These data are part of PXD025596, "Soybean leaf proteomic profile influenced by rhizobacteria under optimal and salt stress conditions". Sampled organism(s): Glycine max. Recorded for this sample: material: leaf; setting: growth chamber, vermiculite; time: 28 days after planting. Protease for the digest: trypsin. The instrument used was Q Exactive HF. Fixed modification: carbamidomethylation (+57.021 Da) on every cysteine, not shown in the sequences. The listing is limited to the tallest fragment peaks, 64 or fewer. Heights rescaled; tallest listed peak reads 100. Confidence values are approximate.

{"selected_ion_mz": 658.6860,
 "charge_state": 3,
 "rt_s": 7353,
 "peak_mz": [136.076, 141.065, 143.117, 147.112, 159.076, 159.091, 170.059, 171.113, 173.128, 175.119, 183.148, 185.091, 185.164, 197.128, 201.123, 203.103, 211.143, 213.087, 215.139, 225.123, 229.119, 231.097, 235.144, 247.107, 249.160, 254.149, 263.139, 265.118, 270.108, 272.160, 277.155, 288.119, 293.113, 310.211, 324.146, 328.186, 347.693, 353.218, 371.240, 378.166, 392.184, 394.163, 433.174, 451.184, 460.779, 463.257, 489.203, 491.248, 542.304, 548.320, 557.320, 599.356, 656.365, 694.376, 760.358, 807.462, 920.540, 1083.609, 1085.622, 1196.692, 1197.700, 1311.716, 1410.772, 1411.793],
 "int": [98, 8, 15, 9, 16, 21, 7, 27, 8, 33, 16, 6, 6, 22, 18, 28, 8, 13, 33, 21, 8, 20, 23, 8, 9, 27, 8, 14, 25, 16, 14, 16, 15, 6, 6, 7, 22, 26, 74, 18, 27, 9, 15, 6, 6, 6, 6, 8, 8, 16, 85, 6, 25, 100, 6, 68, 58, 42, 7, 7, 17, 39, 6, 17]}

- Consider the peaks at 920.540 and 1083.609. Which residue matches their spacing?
  A gap of 163.069 fits tyrosine (Y), residue mass 163.063.

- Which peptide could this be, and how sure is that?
  LGTEYVDLYLIHWPVR
How sure: firm

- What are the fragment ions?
  694.376 y_5+
136.076 imm(Y)
557.320 y_4+
371.240 y_3+
807.462 y_6+
920.540 y_7+
1083.609 y_8+
1311.716 y_10+
175.119 y_1+
203.103 int TE-CO
392.184 int EYV
254.149 b_3-H2O+
171.113 b_2+
270.108 int GTE-H2O
656.365 y_10++
235.144 int YV-CO
347.693 y_5++
197.128 int PV
159.091 imm(W)
231.097 int TE
201.123 int DL-CO
378.166 int YVD
288.119 int GTE
159.076 int GT
272.160 b_3+
143.117 a_2+
293.113 int EY
265.118 int EY-CO
277.155 int LY
213.087 int TE-H2O
249.160 int LY-CO
394.163 int TEY
229.119 int DL
542.304 y_8++
141.065 int GT-H2O
263.139 int YV
491.248 int YVDL
328.186 int VDL
1196.692 y_9+
324.146 int HW
460.779 y_7++
451.184 int GTEY
760.358 b_7-H2O+

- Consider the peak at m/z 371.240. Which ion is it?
  The ion at m/z 371.240 is y_3+, corresponding to the last 3 residues (PVR), charge 1+.